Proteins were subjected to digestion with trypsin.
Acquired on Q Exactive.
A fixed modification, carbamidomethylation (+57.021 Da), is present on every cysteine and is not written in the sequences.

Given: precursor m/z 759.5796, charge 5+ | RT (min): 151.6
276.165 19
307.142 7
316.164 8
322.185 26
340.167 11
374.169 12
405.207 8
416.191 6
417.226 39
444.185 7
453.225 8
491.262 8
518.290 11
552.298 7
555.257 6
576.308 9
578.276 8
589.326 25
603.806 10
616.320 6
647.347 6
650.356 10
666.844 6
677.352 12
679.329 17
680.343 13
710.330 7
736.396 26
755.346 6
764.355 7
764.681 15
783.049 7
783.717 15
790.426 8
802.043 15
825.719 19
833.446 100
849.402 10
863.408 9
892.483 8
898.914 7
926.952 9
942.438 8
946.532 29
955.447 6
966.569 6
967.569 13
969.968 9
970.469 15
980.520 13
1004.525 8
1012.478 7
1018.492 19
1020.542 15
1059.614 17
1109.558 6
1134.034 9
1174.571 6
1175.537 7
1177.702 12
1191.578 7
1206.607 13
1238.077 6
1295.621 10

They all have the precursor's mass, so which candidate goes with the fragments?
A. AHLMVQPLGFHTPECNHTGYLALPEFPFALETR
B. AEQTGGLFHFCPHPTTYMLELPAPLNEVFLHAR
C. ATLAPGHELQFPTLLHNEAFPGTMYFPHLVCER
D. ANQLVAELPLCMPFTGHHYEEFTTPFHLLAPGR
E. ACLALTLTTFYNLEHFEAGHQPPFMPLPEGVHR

A. Matched fragment ions of the b and y series: 21 for A, 1 for B, 2 for C, 0 for D and 2 for E.

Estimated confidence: 0.99
Ion assignments:
y7: 833.446
y7^2+: 417.226
b3: 322.185
y6: 736.396
y5: 589.326
y2: 276.165
b22^3+: 825.719
b21^3+: 802.043
y10: 1206.607
y8: 980.520
int. PEF: 374.169
y4: 518.290
y10^2+: 603.806
b23^3+: 863.408
b4: 453.225
int. PFA: 316.164
y3: 405.207
b20^3+: 764.355
b5: 552.298
b11^2+: 616.320
y9: 1109.558
b12^2+: 666.844
b22^2+: 1238.077